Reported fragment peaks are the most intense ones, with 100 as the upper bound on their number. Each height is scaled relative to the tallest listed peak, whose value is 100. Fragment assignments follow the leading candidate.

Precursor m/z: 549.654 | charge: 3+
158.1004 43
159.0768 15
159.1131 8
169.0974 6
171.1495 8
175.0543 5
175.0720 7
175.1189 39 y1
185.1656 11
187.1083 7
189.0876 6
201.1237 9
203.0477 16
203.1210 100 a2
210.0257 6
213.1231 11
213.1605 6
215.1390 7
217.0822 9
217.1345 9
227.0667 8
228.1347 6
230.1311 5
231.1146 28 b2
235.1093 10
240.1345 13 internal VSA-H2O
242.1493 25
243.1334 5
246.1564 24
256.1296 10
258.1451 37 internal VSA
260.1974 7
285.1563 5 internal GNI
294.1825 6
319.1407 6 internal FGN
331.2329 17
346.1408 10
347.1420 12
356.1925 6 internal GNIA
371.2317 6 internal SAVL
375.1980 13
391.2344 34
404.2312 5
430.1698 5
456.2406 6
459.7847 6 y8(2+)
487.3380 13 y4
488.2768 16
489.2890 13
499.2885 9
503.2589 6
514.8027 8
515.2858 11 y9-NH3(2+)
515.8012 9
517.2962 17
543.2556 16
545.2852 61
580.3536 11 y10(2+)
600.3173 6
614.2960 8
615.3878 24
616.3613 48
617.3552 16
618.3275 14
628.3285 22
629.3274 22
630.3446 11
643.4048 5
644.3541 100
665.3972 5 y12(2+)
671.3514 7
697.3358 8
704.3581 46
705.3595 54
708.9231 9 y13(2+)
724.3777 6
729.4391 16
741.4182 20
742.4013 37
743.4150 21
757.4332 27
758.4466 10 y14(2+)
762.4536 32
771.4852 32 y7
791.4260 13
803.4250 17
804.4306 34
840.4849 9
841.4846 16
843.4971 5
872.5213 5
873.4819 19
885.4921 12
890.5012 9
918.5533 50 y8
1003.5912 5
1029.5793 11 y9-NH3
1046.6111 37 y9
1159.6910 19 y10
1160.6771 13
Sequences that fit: {"MVSAVLQFGNIALKR": "99%"}
PTMs: none; Elemental formula: C74H127N21O19S; Calculated mass: 1645.9338 Da; Explained intensity: 26%; Bond coverage: 9 of 14; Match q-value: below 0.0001; Source protein: Myosin-14 (MYH14, Q7Z406); Location: 368-382; Neutral mass: 1645.940 Da; Residues the ladder does not order: A4-V5, G9-I11, A12-K14

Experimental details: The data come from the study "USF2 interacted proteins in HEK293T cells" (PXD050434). Species of origin: Homo sapiens. Sample conditions: strain: HEK293T; material: cells; genotype: overexpression of GFP-USF2; treatment: GFP-Trap pull-down (bait GFP-USF2); extract: GFP-Trap eluate. The protease here was trypsin. Instrument: Orbitrap Exploris 240 (fragmentation by HCD).